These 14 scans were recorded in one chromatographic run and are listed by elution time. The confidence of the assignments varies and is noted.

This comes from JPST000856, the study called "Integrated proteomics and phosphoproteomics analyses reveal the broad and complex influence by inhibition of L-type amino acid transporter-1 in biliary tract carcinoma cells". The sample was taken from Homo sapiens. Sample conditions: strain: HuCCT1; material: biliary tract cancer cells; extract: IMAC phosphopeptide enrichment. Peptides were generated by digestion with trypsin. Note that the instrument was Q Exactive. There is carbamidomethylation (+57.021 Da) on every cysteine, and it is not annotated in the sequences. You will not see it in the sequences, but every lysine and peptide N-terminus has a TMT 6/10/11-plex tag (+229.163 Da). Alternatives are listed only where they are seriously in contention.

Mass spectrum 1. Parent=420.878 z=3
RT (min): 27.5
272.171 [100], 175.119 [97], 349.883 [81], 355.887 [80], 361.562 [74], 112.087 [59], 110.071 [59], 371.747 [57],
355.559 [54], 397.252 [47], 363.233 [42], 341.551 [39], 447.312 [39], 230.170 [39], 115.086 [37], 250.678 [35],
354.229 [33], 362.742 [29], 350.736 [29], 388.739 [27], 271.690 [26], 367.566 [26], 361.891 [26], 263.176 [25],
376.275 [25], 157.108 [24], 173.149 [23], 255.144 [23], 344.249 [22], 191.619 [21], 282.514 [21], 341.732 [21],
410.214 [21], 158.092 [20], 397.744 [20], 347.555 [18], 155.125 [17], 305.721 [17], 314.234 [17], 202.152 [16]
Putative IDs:
1. RRLS[+79.9663]S[+79.9663]PR, moderate
Observed mass: 1259.612 Da
Interpreted peaks: 112.087: R-17 immonium, 157.108: y1-18, 158.092: y1-17, 175.119: y1, 230.170: tag ion, 255.144: y2-17, 263.176: b2-17(2+), 271.690: b2(2+), 272.171: y2, 362.742: b4-98(2+)

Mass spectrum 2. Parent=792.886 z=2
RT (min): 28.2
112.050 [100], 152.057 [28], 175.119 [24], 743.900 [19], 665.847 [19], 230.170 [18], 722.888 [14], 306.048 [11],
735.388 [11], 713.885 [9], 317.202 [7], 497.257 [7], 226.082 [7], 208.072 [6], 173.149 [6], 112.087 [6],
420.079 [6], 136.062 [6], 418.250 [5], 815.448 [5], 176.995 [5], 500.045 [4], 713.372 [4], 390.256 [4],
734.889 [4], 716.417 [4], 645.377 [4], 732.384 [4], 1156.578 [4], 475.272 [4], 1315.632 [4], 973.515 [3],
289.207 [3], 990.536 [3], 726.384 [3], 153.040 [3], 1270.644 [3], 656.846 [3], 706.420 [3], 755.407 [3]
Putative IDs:
1. STGPTAATGS[+79.9663]NRR, high
Modified residues: phosphorylation on S10
Molecular formula: C57[13C]4H107N21[15N]O25P
Share of listed intensity explained: 27%
Observed mass: 1583.757 Da
Interpreted peaks: 112.087: R-17 immonium, 175.119: y1, 230.170: tag ion, 289.207: a1, 317.202: b1, 390.256: a2, 418.250: b2, 475.272: b3, 656.846: b12-98(2+), 743.900: parent-98(2+), 815.448: b7, 973.515: b9, 1156.578: b11-98

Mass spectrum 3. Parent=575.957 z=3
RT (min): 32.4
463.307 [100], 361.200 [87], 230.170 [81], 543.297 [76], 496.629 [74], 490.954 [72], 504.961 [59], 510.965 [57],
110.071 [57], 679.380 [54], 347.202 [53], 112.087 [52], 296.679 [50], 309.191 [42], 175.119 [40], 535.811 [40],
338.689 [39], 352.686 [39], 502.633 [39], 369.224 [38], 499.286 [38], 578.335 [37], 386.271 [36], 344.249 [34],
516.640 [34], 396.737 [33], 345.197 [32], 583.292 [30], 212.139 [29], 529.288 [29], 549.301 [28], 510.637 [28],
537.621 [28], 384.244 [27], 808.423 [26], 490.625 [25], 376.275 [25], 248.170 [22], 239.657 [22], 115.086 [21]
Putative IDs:
1. RHS[+79.9663]EVETDSK, high
Modified residues: phosphorylation on S3
Molecular formula: C63[13C]8H119N18[15N]2O27P
Share of listed intensity explained: 41%
Observed mass: 1724.849 Da
Interpreted peaks: 110.071: H immonium, 112.087: R-17 immonium, 230.170: tag ion, 296.679: b3-98(2+), 361.200: b4-98(2+), 376.275: y1, 386.271: b1, 463.307: y2, 543.297: parent-98(3+), 578.335: y3, 583.292: b8-98(2+), 679.380: y4, 808.423: y5

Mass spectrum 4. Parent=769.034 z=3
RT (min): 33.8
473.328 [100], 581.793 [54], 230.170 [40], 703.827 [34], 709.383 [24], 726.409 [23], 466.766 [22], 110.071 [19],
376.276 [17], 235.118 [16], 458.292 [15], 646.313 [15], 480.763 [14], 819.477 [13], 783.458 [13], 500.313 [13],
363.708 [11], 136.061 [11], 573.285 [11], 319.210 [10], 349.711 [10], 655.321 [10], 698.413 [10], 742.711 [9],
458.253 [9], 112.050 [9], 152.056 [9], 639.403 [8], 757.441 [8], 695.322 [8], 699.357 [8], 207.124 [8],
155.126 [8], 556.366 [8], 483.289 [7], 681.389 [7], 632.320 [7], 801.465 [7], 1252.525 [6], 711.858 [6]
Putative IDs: no peptide assigned
Observed mass: 2304.080 Da

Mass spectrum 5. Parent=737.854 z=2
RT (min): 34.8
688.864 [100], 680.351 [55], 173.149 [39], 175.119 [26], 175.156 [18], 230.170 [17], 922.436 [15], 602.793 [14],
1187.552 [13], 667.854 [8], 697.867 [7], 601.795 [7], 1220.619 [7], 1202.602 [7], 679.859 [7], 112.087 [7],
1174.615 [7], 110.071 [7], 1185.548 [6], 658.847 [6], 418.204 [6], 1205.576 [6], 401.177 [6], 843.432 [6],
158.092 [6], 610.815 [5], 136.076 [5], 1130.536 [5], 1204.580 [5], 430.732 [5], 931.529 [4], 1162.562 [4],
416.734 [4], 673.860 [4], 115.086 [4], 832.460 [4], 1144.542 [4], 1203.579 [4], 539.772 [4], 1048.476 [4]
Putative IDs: no reliable match
Observed mass: 1473.693 Da

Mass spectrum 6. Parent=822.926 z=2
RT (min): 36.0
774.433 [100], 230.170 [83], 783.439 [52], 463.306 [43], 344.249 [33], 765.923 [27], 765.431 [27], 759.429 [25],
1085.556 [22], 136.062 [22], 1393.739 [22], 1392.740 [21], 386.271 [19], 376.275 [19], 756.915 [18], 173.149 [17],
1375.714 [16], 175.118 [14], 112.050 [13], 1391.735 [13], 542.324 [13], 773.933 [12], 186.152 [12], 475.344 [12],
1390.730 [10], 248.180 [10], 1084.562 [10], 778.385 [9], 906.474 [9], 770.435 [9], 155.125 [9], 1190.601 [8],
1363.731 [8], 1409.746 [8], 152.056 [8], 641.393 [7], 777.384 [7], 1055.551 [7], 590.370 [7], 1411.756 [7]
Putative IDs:
1. RSS[+79.9663]VAQEDSK, low
2. RS[+79.9663]SVAQEDSK, very low
Observed mass: 1643.837 Da
Interpreted peaks under the best match: 230.170: tag ion, 376.275: y1, 386.271: b1, 463.306: y2, 542.324: b3-98, 641.393: b4-98, 773.933: parent-98(2+), 906.474: y6, 1084.562: b8-98

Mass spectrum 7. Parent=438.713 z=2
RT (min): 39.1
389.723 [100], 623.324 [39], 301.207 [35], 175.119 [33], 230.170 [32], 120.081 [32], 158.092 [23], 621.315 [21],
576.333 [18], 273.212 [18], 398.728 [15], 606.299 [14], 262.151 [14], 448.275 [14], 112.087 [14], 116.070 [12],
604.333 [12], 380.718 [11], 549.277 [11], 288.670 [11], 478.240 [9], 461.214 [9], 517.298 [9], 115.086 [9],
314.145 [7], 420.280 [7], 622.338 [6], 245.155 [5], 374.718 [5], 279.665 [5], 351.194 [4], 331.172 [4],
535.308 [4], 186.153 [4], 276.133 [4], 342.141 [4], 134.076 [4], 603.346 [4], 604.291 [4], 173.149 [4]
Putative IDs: unknown
Observed mass: 875.411 Da

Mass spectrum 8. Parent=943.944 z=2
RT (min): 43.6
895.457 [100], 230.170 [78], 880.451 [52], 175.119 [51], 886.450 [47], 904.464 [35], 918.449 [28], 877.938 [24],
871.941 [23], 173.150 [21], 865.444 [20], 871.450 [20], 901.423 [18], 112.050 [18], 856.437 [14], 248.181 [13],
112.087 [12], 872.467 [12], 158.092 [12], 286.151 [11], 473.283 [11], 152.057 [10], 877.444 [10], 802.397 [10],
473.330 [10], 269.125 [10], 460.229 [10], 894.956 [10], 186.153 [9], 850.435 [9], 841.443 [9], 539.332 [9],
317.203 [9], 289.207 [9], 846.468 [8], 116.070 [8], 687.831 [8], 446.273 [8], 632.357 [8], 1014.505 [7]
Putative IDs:
1. SSGGREDLESS[+79.9663]GLQR, low
2. SSGGREDLES[+79.9663]SGLQR, very low
Observed mass: 1885.873 Da
Interpreted peaks under the best match: 112.087: R-17 immonium, 158.092: y1-17, 175.119: y1, 230.170: tag ion, 286.151: y2-17, 289.207: a1, 317.203: b1, 473.283: y4, 871.450: y8-98, 894.956: parent-98(2+), 901.423: b7-17, 918.449: b7, 1014.505: b8-17

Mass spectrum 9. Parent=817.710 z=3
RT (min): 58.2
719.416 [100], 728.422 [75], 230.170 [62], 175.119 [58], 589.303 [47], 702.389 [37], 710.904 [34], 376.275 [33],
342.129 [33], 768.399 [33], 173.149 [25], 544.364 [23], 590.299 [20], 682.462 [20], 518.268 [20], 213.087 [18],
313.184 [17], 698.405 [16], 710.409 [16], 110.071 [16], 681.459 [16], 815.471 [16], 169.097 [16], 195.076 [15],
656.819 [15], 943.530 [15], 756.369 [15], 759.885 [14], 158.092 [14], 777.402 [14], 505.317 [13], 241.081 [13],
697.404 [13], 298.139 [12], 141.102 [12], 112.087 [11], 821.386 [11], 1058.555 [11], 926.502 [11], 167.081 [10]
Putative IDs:
1. SRTS[+79.9663]VQT[+79.9663]EDDQLIAGQSAR, very low
2. S[+79.9663]RTSVQT[+79.9663]EDDQLIAGQSAR, very low
3. SRT[+79.9663]SVQT[+79.9663]EDDQLIAGQSAR, very low
4. SRT[+79.9663]S[+79.9663]VQTEDDQLIAGQSAR, very low
Observed mass: 2450.108 Da
Interpreted peaks under the best match: 112.087: R-17 immonium, 158.092: y1-17, 175.119: y1, 230.170: tag ion, 518.268: y5, 589.303: y6, 702.389: y7, 815.471: y8, 926.502: y9-17, 943.530: y9, 1058.555: y10

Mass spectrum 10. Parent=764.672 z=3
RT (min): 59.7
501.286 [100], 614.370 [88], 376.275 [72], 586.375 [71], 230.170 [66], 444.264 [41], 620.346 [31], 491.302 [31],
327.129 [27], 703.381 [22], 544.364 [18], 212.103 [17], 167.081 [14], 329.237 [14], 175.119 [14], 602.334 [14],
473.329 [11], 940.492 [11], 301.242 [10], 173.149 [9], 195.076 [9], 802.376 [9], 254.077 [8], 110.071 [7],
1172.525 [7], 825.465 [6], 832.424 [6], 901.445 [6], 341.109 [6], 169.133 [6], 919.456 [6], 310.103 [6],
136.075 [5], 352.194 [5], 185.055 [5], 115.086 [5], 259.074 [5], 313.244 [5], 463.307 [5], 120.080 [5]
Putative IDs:
1. VDGIPNDS[+79.9663]SDSEM[+15.9949]EDK, low
2. VDGIPNDSS[+79.9663]DSEM[+15.9949]EDK, very low
3. VDGIPNDSSDS[+79.9663]EM[+15.9949]EDK, very low
Observed mass: 2290.994 Da
Interpreted peaks under the best match: 212.103: int PN, 230.170: tag ion, 301.242: a1, 327.129: int PND, 329.237: b1, 376.275: y1, 444.264: b2, 491.302: y2, 501.286: b3, 586.375: a4, 602.334: y3-18, 614.370: b4, 620.346: y3, 703.381: y4-64, 825.465: b6, 832.424: y5-64, 919.456: y6-64, 940.492: b7

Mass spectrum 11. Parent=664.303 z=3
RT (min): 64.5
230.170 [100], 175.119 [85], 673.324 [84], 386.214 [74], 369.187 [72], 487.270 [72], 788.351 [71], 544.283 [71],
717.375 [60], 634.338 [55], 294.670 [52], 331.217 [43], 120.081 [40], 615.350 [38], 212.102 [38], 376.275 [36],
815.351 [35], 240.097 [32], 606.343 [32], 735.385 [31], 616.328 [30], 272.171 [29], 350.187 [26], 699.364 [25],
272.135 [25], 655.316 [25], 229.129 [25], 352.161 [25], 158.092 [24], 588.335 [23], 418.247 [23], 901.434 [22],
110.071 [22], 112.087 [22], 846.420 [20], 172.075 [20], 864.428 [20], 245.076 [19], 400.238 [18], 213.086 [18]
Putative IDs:
1. TSS[+79.9663]FTEQLDEGTPNR, high
Modified residues: phosphorylation on S3
Molecular formula: C77[13C]4H129N21[15N]O34P
Share of listed intensity explained: 63%
Observed mass: 1989.887 Da
Interpreted peaks: 112.087: R-17 immonium, 120.081: F immonium, 158.092: y1-17, 175.119: y1, 212.102: int PN, 230.170: tag ion, 245.076: int DE, 272.135: y2-17, 331.217: b1, 369.187: y3-17, 386.214: y3, 400.238: b2-18, 418.247: b2, 544.283: y5, 634.338: b4-98, 655.316: y6-18, 673.324: y6, 735.385: b5-98, 788.351: y7, 815.351: b5-18, 864.428: b6-98, 901.434: y8

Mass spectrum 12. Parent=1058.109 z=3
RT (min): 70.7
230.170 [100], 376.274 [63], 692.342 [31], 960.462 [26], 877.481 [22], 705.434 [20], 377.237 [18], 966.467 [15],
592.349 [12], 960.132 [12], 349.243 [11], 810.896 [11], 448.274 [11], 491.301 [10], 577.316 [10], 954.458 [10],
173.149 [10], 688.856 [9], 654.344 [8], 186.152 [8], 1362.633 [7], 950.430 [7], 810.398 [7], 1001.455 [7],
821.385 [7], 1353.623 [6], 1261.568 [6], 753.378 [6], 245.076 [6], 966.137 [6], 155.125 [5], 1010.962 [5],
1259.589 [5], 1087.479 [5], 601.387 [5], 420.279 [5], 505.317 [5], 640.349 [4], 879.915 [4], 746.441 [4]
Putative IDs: no reliable match
Observed mass: 3171.305 Da

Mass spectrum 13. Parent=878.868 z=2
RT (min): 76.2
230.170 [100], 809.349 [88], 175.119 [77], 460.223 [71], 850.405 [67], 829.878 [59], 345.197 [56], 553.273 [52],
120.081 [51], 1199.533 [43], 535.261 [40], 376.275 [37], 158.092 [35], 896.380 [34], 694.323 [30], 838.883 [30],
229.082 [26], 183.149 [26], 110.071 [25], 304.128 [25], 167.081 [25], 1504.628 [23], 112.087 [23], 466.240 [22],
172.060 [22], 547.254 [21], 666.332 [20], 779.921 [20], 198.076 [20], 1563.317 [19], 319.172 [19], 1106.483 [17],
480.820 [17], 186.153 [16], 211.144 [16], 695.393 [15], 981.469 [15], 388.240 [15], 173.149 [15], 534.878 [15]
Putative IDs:
1. DDSFDSLDS[+79.9663]FGSR, moderate
2. DDSFDS[+79.9663]LDSFGSR, very low
Observed mass: 1755.721 Da
Interpreted peaks under the best match: 112.087: R-17 immonium, 120.081: F immonium, 158.092: y1-17, 175.119: y1, 230.170: tag ion, 319.172: y3, 345.197: b1, 460.223: b2, 466.240: y4, 535.261: y5-98, 547.254: b3, 666.332: a4, 694.323: b4, 809.349: b5, 829.878: parent-98(2+), 850.405: y8-98, 896.380: b6, 1106.483: b8-18, 1199.533: y11-98

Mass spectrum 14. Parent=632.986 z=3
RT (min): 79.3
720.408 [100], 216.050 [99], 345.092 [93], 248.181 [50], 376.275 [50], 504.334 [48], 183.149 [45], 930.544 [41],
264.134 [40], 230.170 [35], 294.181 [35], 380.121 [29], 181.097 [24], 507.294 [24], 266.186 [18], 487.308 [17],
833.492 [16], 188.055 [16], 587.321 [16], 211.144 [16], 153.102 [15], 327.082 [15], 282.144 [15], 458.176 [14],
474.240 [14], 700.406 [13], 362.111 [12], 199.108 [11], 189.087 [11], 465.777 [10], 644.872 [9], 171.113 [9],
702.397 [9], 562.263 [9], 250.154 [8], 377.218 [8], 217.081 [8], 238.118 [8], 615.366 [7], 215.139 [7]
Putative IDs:
1. TT[+79.9663]QEDTTGLHQK, very low
2. T[+79.9663]TQEDTTGLHQK, very low
Observed mass: 1895.936 Da
Interpreted peaks under the best match: 230.170: tag ion, 376.275: y1, 487.308: y2-17, 504.334: y2, 507.294: y7(2+)